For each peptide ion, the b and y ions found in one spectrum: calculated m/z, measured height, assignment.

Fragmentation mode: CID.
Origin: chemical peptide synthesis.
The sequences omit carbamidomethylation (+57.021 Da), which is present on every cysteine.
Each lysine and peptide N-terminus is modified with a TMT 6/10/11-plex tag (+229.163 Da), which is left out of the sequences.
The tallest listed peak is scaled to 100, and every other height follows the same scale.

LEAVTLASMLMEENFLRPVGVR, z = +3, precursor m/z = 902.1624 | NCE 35
<peaks>
1181.616 (100) (y(21)²⁺)
1117.095 (89) (y(20)²⁺)
1089.579 (76) (b(17)²⁺)
529.317 (56) (y(9)²⁺)
1032.042 (54) (y(18)²⁺)
527.330 (52) (y(5))
780.422 (46) (y(13)²⁺)
472.297 (40) (b(2))
593.838 (39) (y(10)²⁺)
642.402 (38) (b(4))
743.450 (38) (b(5))
543.334 (34) (b(3))
1265.684 (34) (b(21)²⁺)
927.571 (28) (b(7))
856.534 (26) (b(6))
981.519 (22) (y(17)²⁺)
1014.603 (20) (b(8))
1258.728 (19) (b(10))
889.458 (17) (y(15)²⁺)
1081.577 (17) (y(19)²⁺)
343.254 (16) (b(1))
1187.639 (16) (b(19)²⁺)
1216.150 (13) (b(20)²⁺)
1518.811 (9) (b(12))
1647.854 (9) (b(13))
723.880 (8) (y(12)²⁺)
845.942 (7) (y(14)²⁺)
1057.626 (6) (y(9))
1186.669 (6) (y(10))
1389.768 (6) (b(11))
924.977 (5) (y(16)²⁺)
331.209 (4) (y(3))
342.219 (4) (y(6)²⁺)
683.431 (4) (y(6))
1145.644 (4) (b(9))
1761.896 (4) (b(14))
658.359 (3) (y(11)²⁺)
943.584 (3) (y(8))
1138.105 (3) (b(18)²⁺)
1315.712 (3) (y(11))
1446.752 (3) (y(12))
1559.836 (3) (y(13))
398.761 (2) (y(7)²⁺)
430.277 (2) (y(4))
796.515 (2) (y(7))
1690.877 (1) (y(14))
1908.965 (1) (b(15))
</peaks>

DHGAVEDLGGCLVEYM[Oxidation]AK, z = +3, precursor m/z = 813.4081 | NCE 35
<peaks>
776.885 (100) (b(13)²⁺)
886.454 (93) (y(5))
841.406 (84) (b(14)²⁺)
1031.974 (83) (b(17)²⁺)
727.351 (79) (b(12)²⁺)
922.938 (73) (b(15)²⁺)
757.412 (64) (y(4))
670.809 (57) (b(11)²⁺)
447.313 (47) (y(2))
996.456 (47) (b(16)²⁺)
985.523 (42) (y(6))
594.348 (41) (y(3))
376.276 (32) (y(1))
477.230 (21) (b(7)²⁺)
562.283 (12) (b(9)²⁺)
590.793 (12) (b(10)²⁺)
1066.537 (12) (b(8))
743.386 (11) (y(11)²⁺)
953.453 (11) (b(7))
800.899 (10) (y(12)²⁺)
1098.607 (9) (y(7))
533.772 (8) (b(8)²⁺)
658.333 (8) (y(9)²⁺)
379.209 (7) (y(4)²⁺)
709.383 (7) (b(5))
838.426 (7) (b(6))
1123.558 (7) (b(9))
629.822 (6) (y(8)²⁺)
1180.580 (6) (b(10))
1453.694 (6) (b(12))
482.256 (5) (b(2))
686.844 (5) (y(10)²⁺)
1372.680 (5) (y(10))
610.315 (4) (b(4))
865.421 (4) (y(13)²⁺)
978.984 (4) (y(16)²⁺)
493.265 (3) (y(6)²⁺)
1340.610 (3) (b(11))
1552.763 (3) (b(13))
305.661 (2) (b(4)²⁺)
345.197 (2) (b(1))
355.195 (2) (b(5)²⁺)
419.716 (2) (b(6)²⁺)
443.731 (2) (y(5)²⁺)
549.807 (2) (y(7)²⁺)
914.955 (2) (y(14)²⁺)
1315.659 (2) (y(9))
241.632 (1) (b(2)²⁺)
539.278 (1) (b(3))
1258.637 (1) (y(8))
1681.805 (1) (b(14))
</peaks>

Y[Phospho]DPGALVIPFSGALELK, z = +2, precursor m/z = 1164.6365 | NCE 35
<peaks>
1190.698 (100) (y(9))
1138.575 (76) (b(8))
588.227 (48) (b(2))
1741.046 (39) (y(15))
1025.491 (38) (b(7))
1303.782 (31) (y(10))
926.422 (14) (b(6))
1402.851 (13) (y(11))
813.338 (11) (b(5))
946.577 (9) (y(7))
1515.935 (9) (y(12))
489.360 (7) (y(2))
376.276 (6) (y(1))
859.545 (6) (y(6))
473.200 (5) (b(1))
1093.646 (5) (y(8))
618.402 (4) (y(3))
1382.696 (4) (b(10))
1839.913 (4) (b(15))
742.301 (3) (b(4))
802.524 (3) (y(5))
928.540 (3) (y(16)²⁺)
1586.972 (3) (y(13))
1710.870 (3) (b(14))
1952.997 (3) (b(16))
731.486 (2) (y(4))
1235.627 (2) (b(9))
1597.786 (2) (b(13))
1856.073 (2) (y(16))
701.929 (1) (y(11)²⁺)
1469.728 (1) (b(11))
</peaks>

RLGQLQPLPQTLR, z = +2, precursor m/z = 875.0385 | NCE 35
<peaks>
824.499 (100) (y(7))
1135.715 (77) (b(8))
787.983 (75) (b(12)²⁺)
797.519 (71) (b(5))
1574.958 (69) (b(12))
1363.806 (66) (y(12))
925.578 (50) (b(6))
614.362 (38) (y(5))
731.441 (33) (b(11)²⁺)
597.354 (30) (y(10)²⁺)
680.917 (30) (b(10)²⁺)
1250.722 (30) (y(11))
386.271 (27) (b(1))
952.557 (22) (y(8))
568.361 (19) (b(8)²⁺)
1065.641 (17) (y(9))
684.435 (13) (b(4))
511.819 (11) (b(7)²⁺)
1193.700 (11) (y(10))
1360.826 (10) (b(10))
556.377 (9) (b(3))
1461.874 (9) (b(11))
463.293 (7) (b(6)²⁺)
727.446 (7) (y(6))
517.309 (6) (y(4))
1022.631 (5) (b(7))
288.203 (4) (y(2))
389.251 (4) (y(3))
499.355 (4) (b(2))
616.887 (4) (b(9)²⁺)
1232.768 (4) (b(9))
625.864 (3) (y(11)²⁺)
476.782 (2) (y(8)²⁺)
682.406 (1) (y(12)²⁺)
</peaks>